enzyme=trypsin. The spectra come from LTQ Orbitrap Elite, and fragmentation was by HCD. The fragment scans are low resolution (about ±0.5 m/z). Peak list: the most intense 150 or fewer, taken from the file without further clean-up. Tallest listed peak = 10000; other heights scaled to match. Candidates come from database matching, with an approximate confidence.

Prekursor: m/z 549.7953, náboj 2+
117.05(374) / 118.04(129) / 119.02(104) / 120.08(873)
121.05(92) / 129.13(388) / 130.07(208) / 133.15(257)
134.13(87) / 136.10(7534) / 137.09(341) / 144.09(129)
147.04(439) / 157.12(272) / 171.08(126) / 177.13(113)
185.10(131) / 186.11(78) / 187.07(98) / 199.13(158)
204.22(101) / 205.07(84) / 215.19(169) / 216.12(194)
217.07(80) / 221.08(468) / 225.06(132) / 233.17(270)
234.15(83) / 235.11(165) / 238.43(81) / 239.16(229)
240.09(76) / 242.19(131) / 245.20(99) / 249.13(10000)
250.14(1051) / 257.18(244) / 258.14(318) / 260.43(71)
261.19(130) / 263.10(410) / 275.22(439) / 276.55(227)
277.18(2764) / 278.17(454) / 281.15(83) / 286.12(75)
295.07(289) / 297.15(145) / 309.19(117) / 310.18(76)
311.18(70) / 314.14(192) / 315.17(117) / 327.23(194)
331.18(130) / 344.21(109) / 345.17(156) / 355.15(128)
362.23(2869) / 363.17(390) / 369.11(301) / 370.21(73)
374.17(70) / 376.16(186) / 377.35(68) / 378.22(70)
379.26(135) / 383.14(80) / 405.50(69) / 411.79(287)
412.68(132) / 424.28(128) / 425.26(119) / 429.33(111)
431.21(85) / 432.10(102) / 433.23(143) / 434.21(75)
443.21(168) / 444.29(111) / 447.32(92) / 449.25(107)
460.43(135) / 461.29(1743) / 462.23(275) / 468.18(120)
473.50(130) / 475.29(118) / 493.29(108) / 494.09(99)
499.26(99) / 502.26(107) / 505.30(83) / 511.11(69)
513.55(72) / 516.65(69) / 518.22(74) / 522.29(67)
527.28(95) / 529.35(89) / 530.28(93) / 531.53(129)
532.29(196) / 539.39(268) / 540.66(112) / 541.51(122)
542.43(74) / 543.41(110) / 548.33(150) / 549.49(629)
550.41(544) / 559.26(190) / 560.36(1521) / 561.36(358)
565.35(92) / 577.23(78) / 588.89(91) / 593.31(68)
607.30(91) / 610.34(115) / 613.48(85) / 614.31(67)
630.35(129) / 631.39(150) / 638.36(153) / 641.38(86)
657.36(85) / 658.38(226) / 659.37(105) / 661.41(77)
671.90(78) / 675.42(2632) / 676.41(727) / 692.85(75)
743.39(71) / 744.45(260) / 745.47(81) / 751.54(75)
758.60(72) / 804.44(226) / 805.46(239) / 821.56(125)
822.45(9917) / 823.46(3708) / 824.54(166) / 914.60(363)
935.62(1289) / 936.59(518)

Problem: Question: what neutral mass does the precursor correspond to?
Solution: It is 1097.576 Da, since (m/z − 1.00728) × 2 gives that value.

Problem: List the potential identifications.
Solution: YLFDVVSQK
Confidence in the match: 99%

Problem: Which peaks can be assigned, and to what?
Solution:
ion	m/z
y(1)	147.04
y(2)	275.22
y(3)	362.23
y(4)	461.29
y(5)	560.36
y(6)	675.42
y(7)	822.45
y(7)^2	411.79
y(8)	935.62
b(2)	277.18
b(4)	539.39
y(1)-18	129.13
y(2)-18	257.18
y(2)-17	258.14
y(6)-17	658.38
y(7)-18	804.44
y(7)-17	805.46
a(2)	249.13
imm F	120.08
y(3) isotope	363.17
y(4) isotope	462.23
y(5) isotope	561.36
y(6)-17 isotope	659.37
y(6) isotope	676.41
y(7) isotope	823.46
y(8) isotope	936.59